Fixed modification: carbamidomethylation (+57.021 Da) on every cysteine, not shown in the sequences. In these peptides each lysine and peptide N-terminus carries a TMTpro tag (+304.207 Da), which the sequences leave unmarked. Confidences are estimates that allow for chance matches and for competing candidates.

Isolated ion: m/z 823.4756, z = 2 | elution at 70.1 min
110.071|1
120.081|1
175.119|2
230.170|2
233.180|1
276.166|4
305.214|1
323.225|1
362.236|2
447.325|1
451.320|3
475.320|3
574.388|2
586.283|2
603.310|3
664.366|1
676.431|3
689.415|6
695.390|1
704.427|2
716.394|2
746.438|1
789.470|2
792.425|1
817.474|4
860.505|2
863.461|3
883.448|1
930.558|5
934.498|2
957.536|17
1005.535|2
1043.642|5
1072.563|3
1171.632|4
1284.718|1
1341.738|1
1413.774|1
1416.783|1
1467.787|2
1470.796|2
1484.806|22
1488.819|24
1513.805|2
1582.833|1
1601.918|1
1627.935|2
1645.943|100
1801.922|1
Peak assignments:
precursor+ 1645.943
y9+ 957.536
b4+ 689.415
b8+ 1043.642
b7+ 930.558
y2+ 276.166
b6+ 817.474
y11+ 1171.632
y10+ 1072.563
y5+ 603.310
b2+ 475.320
y1+ 175.119
b1+ 362.236
b3+ 574.388
y5-NH3+ 586.283
y6+ 716.394
tag ion 305.214
y12+ 1284.718
a2+ 447.325
b5+ 746.438
Likeliest peptide: GIVDGAILPTETR
Conf.: firm
PTMs: only the fixed ones | Monoisotopic mass: 1644.9371 Da | Precursor mass error: -0.3 ppm | Share of listed intensity explained: 65% | Bond coverage: 10 of 12 | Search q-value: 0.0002 | Source protein: Autophagy related 2B (Atg2b, F1MAF8) | Precursor neutral mass: 1644.937 Da | Stretches of unproven order: P9-E11

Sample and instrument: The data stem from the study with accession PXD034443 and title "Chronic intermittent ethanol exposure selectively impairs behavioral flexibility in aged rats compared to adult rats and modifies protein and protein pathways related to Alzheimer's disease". The material is from Rattus norvegicus. Sample conditions: material: hippocampus; time: aged (70 weeks old at start); tmt mix: ethanol gavage and water gavage rats; fraction: 24. The peptides result from digestion with trypsin. The data come from Q Exactive HF.